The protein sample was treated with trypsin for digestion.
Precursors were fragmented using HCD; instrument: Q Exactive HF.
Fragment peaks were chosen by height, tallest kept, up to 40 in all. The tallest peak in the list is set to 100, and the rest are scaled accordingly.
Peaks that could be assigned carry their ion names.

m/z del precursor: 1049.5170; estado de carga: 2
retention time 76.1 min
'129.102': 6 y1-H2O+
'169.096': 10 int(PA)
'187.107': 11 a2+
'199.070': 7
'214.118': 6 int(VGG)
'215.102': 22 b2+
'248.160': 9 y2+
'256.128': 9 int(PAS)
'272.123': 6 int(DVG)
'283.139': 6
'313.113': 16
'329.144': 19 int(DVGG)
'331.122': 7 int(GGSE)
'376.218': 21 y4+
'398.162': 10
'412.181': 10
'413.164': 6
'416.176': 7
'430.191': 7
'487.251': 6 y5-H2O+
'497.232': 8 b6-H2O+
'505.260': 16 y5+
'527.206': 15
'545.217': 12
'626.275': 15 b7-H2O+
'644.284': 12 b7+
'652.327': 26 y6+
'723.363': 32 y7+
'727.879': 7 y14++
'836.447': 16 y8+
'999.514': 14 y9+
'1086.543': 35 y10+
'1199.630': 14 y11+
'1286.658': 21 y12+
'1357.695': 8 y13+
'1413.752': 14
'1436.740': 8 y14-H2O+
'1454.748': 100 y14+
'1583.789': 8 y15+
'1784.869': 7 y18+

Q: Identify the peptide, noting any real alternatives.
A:
#1 VDVGGSEPASLSYLAFEGATK [confident, 99%]

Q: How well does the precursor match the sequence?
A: The m/z should be 1049.5206 in theory, so the error is -3.4 ppm.